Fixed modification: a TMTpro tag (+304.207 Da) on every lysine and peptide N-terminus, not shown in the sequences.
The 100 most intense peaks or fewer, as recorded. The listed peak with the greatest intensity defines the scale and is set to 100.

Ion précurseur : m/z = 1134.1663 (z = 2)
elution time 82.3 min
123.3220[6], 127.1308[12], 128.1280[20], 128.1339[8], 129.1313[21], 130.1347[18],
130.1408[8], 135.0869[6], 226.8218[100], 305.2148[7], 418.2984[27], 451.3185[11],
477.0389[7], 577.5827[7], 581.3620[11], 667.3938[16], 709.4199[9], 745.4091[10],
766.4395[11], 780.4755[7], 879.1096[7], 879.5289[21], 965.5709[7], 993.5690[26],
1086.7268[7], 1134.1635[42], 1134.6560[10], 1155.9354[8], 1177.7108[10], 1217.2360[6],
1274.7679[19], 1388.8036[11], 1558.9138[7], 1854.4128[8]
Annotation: 451.3185 y1, 667.3938 y3, 780.4755 y4, 1177.7108 y9, 1274.7679 y10, 1558.9138 y13, 418.2984 b1, 581.3620 b2, 709.4199 b3, 766.4395 b4, 879.5289 b5, 993.5690 b6, 965.5709 a6, 1134.1635 parent 2+, 305.2148 cleaved tag, 127.1308 reporter ion, 128.1280 reporter ion, 128.1339 reporter ion, 129.1313 reporter ion, 130.1347 reporter ion, 130.1408 reporter ion, 1134.6560 parent 2+ isotope
Proposed peptide: IYQGLNPGGALVLSEK
Estimated confidence: 99%
Mass error: -0.1 ppm | Share of listed intensity explained: 64% | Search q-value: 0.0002 | Precursor neutral mass: 2266.318 Da | Stretches of unproven order: G8-V12, S14-E15

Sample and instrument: The proteins had been digested by trypsin. Instrument = Orbitrap Fusion Lumos.